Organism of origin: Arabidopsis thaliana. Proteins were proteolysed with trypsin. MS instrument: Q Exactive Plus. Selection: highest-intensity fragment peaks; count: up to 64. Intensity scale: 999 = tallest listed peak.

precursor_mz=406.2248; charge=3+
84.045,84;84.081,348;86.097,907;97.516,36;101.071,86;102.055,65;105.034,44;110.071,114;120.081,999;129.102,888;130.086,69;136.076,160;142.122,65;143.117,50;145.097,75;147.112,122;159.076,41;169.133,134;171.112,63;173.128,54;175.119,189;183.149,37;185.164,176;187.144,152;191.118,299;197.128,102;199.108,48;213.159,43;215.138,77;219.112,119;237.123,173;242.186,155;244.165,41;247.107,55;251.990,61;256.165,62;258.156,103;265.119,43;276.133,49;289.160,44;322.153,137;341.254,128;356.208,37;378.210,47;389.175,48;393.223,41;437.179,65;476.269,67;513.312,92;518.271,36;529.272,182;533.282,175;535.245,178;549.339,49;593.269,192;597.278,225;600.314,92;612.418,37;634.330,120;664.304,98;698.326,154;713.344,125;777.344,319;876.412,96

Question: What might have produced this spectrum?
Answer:
1. VLKVPEM[Oxidation]EQK (prob. 99%)

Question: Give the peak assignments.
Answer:
- 147.112: y1+
- 777.344: y6+
- 389.175: y6++
- 876.412: y7+
- 213.159: b2+
- 341.254: b3+
- 129.102: y1-H2O+
- 130.086: y1-NH3+
- 713.344: y6-CH4SO+
- 185.164: a2+
- 84.045: E-H2O immonium
- 84.081: K-NH3 immonium
- 86.097: L/I immonium
- 101.071: Q immonium
- 102.055: E immonium

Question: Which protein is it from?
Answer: Clathrin interactor EPSIN 1 (EPSIN1, Q8VY07), residues 22 to 31; it is shared, with other genes numbering 2.

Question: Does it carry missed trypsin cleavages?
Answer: Missed after K3; count 1.

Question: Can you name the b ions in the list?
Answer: b2 and b3.

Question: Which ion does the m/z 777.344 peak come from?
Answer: The signal at m/z 777.344 is annotated y6+: the last 6 residues (PEMEQK), charge 1+.